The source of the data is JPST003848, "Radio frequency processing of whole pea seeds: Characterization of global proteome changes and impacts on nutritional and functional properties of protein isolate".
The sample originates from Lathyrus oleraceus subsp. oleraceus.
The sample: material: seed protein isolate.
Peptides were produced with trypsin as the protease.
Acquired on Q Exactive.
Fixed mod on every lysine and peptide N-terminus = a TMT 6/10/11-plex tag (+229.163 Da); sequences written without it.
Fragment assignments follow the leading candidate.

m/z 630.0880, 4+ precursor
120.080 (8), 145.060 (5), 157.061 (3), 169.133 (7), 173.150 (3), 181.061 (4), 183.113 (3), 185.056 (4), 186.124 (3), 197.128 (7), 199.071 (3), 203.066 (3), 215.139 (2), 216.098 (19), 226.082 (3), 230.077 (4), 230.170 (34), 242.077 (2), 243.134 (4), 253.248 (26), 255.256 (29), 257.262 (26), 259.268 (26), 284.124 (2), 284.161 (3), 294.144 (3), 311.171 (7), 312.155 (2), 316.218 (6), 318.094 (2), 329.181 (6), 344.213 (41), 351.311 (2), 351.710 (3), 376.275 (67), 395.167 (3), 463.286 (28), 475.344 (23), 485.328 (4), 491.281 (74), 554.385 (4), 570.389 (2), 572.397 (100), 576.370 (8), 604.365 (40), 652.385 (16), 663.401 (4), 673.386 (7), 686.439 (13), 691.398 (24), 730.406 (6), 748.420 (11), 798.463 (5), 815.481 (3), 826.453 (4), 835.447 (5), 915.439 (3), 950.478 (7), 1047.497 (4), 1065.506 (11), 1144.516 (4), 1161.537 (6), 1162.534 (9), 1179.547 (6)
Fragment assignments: 376.275 = y(1) +K; 475.344 = y(2) +V; 572.397 = y(3) +P; 686.439 = y(4) +N; 815.481 = y(5) +E; 344.213 = b(1) +N; 491.281 = b(2) +F; 604.365 = b(3) +L; 691.398 = b(4) +S; 748.420 = b(5) +G; 835.447 = b(6) +S; 950.478 = b(7) +D; 1065.506 = b(8) +D; 1179.547 = b(9) +N; 554.385 = y(3)-H2O; 798.463 = y(5)-NH3; 673.386 = b(4)-H2O; 730.406 = b(5)-H2O; 1047.497 = b(8)-H2O; 1161.537 = b(9)-H2O; 316.218 = a(1); 463.286 = a(2); 576.370 = a(3); 663.401 = a(4); 145.060 = internal SG; 169.133 = internal PV-CO; 181.061 = internal SQ[Ammonia-loss]-H2O; 185.056 = internal SD-H2O; 197.128 = internal PV; 199.071 = internal SQ[Ammonia-loss]; 203.066 = internal SD; 215.139 = internal IE-CO; 230.077 = internal DN; 243.134 = internal IE; 294.144 = internal ISQ[Ammonia-loss]-H2O; 311.171 = internal NPV; 312.155 = internal ISQ[Ammonia-loss]; 318.094 = internal SDD; 120.080 = imm F; 230.170 = cleaved tag
Leading candidate: NFLSGSDDNVISQ[Ammonia-loss]IENPVK (prob. 50%) / NFLSGSDDN[Ammonia-loss]VISQIENPVK (prob. 10%)